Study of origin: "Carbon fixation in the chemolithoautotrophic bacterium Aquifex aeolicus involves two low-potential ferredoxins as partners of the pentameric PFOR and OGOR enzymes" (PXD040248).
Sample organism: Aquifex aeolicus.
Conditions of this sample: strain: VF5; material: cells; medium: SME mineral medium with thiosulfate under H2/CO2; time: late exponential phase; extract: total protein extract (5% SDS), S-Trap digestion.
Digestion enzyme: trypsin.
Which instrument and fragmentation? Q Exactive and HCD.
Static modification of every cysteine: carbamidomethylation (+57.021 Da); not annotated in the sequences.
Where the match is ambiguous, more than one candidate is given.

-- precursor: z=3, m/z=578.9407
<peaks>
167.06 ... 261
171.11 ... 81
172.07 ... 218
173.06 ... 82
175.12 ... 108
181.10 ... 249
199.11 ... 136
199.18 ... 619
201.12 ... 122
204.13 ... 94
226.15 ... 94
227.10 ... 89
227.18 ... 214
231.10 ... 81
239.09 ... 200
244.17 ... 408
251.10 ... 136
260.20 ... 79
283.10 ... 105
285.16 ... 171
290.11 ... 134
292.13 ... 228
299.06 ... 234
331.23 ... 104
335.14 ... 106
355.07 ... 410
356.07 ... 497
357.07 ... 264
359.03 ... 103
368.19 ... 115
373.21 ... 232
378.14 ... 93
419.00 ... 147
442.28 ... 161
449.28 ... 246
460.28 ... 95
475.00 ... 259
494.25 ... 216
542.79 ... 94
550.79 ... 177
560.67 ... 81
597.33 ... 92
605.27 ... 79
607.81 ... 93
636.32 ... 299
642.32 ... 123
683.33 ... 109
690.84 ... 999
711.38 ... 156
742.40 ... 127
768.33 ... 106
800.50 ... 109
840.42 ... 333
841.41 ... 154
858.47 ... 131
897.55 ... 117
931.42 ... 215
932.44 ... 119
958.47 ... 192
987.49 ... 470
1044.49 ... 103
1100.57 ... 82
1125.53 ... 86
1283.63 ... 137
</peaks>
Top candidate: GDYQGNLFENHEAIK (very high, 99%)
Mods: none
Error: -0.4 ppm
Matched intensity: 19%
Backbone bonds with an ion: 11 of 14
Measured neutral mass: 1733.800 Da
Peptide ends: one end was not made by the enzyme
Order not shown by the fragments: G1-D2, Y3-Q4, I14-K15
Annotated peaks:
- 260.20: y2 +IK
- 331.23: y3 +A
- 460.28: y4 +E
- 597.33: y5 +H
- 711.38: y6 +N
- 840.42: y7 +E
- 987.49: y8 +F
- 494.25: y8++
- 1100.57: y9 +L
- 550.79: y9++
- 607.81: y10++ +N
- 636.32: y11++ +G
- 173.06: b2 +GD